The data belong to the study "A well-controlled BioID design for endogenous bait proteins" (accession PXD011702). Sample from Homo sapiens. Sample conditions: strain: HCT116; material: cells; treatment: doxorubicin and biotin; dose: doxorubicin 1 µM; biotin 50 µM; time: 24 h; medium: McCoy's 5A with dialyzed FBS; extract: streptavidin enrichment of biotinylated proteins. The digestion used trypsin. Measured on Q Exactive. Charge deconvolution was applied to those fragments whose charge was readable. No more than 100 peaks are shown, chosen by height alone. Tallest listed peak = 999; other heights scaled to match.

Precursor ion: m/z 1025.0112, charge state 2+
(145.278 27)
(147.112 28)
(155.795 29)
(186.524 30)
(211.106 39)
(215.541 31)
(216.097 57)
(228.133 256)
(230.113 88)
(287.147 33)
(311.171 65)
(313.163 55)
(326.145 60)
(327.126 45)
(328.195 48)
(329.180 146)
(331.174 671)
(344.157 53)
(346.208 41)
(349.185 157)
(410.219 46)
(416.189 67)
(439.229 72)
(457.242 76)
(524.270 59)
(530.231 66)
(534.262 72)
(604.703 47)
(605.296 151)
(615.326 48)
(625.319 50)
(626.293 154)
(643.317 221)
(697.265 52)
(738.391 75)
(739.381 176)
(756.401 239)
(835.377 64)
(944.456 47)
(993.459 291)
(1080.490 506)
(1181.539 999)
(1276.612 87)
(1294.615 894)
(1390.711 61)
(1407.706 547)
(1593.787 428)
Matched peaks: 147.112 y1, 944.456 y7, 1294.615 y10, 228.133 b2, 1276.612 y10-H2O, 211.106 b2-NH3, 738.391 b7-NH3, 1407.706 b12-NH3, 739.381 b13-H2O++, 1593.787 b14-NH3, 311.171 int QLS-H2O, 329.180 int QLS, 457.242 int QQLS
Leading candidate: INAQQLSHVNYRADYEK (confidence 90%)
Mods: none
Elemental formula: C89H137N27O29
Precursor error: +0.1 ppm
Matched intensity: 38%
Backbone bonds with an ion: 4 of 16
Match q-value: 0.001